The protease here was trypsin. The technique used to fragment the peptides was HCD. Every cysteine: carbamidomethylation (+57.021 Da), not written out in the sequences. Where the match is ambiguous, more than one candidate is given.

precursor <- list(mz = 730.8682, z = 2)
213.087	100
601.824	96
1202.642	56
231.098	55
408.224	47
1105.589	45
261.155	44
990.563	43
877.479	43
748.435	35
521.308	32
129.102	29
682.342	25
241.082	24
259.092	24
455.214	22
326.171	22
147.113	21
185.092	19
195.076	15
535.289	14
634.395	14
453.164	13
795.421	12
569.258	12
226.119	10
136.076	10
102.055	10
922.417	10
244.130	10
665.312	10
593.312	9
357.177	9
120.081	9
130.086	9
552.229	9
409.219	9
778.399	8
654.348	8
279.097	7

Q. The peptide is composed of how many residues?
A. Residue count: 12.

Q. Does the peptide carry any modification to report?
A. No modification to report.

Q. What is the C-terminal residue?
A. That is lysine (K).

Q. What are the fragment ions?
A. y(1) (147.113); y(2) (261.155); y(3) (408.224); y(4) (521.308); y(5) (634.395); y(6) (748.435); y(7) (877.479); y(8) (990.563); y(9) (1105.589); y(10) (1202.642); y(10)++ (601.824); b(2) (259.092); y(1)-H2O (129.102); y(1)-NH3 (130.086); y(2)-NH3 (244.130); y(10)-NH3++ (593.312); b(2)-H2O (241.082); b(4)-H2O (453.164); b(8)-H2O (922.417); a(1) (102.055); a(2) (231.098); PD-CO internal (185.092); PD internal (213.087); PDL internal (326.171); LEN internal (357.177); EPDL internal (455.214); PDLEN internal (569.258); PDLENL internal (682.342); F immonium (120.081)

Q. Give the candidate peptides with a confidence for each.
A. EEPDLENLLFNK
ID confidence: 99%

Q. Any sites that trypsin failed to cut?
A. There are none.

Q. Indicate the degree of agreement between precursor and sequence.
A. m/z (calc) = 730.8670; error = +1.6 ppm.

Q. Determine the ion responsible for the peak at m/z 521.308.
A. m/z 521.308 represents y(4), namely the last 4 residues (LFNK), charge 1+.

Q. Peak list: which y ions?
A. y1, y2, y3, y4, y5, y6, y7, y8, y9 and y10.